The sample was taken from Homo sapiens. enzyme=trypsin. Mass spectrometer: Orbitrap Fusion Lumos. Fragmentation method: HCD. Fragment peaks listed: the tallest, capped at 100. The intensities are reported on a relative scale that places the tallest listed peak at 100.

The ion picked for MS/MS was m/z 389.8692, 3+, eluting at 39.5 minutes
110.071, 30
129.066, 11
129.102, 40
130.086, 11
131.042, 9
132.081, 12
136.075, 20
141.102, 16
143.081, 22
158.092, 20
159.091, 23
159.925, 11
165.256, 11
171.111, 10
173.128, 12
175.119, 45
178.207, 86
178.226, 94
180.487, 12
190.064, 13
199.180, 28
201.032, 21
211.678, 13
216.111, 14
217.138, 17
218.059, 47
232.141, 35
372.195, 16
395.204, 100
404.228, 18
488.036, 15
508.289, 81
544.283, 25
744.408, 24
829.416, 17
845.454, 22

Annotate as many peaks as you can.
136.075 (imm Y); 158.092 (y1-NH3); 175.119 (y1); 190.064 (a2); 218.059 (b2); 232.141 (y2); 395.204 (y3); 508.289 (y4)

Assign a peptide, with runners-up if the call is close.
GC(+57.02)VTK(+114.04)IYGR
Estimated probability: 0.99